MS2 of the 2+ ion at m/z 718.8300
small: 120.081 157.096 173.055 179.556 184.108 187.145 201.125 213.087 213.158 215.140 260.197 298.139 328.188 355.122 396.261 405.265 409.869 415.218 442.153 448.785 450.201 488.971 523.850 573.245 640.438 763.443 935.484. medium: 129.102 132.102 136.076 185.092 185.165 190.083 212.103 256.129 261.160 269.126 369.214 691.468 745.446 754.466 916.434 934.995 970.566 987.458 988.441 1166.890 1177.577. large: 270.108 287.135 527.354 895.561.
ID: LVDSLSEGDAYPNG (0.99)
Modified residues: none | Molecular formula: C61H93N15O25 | Monoisotopic mass: 1435.6467 Da | Error: -0.9 ppm | Intensity explained: 50% | Backbone bonds with an ion: 7 of 13 | From protein: Endothelin-converting enzyme 1 (ECE1, P42892) | Protein's organism: Homo sapiens | Residues whose order the peaks leave open: L1-V2, L5-D9, N13-G14
Peak assignments:
190.083 → y2
287.135 → y3
450.201 → y4
213.158 → b2
328.188 → b3
415.218 → b4
916.434 → b9
987.458 → b10
173.055 → y2-NH3
269.126 → y3-H2O
270.108 → y3-NH3
185.165 → a2
184.108 → int. PN-CO
201.125 → int. SL
212.103 → int. PN
136.076 → imm. Y

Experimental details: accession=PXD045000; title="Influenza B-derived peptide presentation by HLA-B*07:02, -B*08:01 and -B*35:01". Taxonomy: Homo sapiens. Sample details: strain: C1R.B*07:02; material: B-lymphoblastoid cells; genotype: transfected with HLA-B*07:02; treatment: uninfected; extract: HLA class I peptides immunopurified with W6/32 antibody; fraction: pool 3. The peptides were measured without protease digestion. These spectra were measured on Q Exactive.